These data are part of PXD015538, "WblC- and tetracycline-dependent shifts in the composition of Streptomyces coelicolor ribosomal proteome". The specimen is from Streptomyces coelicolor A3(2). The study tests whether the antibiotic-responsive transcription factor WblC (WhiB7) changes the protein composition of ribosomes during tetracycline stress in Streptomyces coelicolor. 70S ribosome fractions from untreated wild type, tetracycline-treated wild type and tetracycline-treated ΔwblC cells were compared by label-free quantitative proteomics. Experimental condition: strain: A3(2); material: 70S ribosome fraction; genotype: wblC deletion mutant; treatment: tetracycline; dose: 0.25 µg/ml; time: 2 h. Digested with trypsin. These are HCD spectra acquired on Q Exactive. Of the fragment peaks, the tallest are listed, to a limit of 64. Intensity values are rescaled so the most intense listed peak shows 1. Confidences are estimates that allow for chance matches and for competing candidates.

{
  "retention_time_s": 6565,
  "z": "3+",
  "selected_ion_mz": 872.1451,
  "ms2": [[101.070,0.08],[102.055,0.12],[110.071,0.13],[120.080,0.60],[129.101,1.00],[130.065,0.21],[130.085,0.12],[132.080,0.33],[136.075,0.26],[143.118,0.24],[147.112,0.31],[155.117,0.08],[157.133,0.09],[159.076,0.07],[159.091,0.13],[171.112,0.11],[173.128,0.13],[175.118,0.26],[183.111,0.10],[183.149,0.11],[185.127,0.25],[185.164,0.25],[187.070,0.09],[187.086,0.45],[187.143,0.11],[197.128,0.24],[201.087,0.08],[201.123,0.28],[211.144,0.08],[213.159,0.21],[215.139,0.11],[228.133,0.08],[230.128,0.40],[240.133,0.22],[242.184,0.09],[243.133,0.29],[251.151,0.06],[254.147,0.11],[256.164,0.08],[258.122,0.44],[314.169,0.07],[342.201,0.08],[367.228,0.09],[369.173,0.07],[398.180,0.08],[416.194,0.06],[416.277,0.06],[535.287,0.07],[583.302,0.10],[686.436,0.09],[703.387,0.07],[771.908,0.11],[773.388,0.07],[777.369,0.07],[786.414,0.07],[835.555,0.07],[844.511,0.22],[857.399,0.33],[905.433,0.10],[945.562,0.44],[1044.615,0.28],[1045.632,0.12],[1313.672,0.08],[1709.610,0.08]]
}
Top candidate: AWGTIEKIKEEDGIVTGTVIEVVK (confidence 0.90)
Modified residues: none
Theoretical neutral mass: 2613.4265 Da
Bonds covered: 9 of 23
Taxon: Streptomyces coelicolor
Stretches of unproven order: A1-W2, G3-T4, I5-K7, I8-I14, G17-T18, V19-E21
Fragment ions: 147.11 [y1]; 173.13 [y3^2]; 686.44 [y6]; 844.51 [y8]; 945.56 [y9]; 1044.62 [y10]; 258.12 [b2]; 416.19 [b4]; 786.41 [b7]; 129.10 [y1-H2O]; 130.09 [y1-NH3]; 398.18 [b4-H2O]; 230.13 [a2]; 342.20 [int. VIE]; 102.06 [imm E]; 159.09 [imm W]